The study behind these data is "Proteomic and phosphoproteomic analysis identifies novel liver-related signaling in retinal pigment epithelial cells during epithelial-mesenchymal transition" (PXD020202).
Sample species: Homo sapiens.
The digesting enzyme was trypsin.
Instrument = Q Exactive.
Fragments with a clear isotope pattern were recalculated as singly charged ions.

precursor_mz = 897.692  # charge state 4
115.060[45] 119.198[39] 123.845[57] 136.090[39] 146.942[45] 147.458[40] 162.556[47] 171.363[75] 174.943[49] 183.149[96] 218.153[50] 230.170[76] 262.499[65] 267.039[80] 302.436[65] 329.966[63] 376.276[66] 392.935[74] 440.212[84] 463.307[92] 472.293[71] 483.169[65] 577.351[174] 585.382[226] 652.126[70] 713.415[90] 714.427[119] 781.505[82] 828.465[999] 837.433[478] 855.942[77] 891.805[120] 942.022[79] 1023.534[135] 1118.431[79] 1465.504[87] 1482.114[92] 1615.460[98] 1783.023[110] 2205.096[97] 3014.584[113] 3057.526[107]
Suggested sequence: (+229.16)-ELLENPVQPINDMSYFGC(+57.02)LDSVMENSK(+229.16)
Confidence in the match: 0.90
Formula: C150[13C]8H249N35[15N]2O51S3 | Theoretical neutral mass: 3586.7399 Da | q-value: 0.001 | Protein: Talin-1 (TLN1, Q9Y490) | Stretches of unproven order: E1-L2, P6-D20, S21-V22, M23-E24
Annotation:
mz,ion
828.465,b5
837.433,y5
585.382,b3
577.351,y3
1023.534,y7
714.427,b4
463.307,y2
440.212,internal-ENPV
230.170,tag ion
472.293,b2
376.276,y1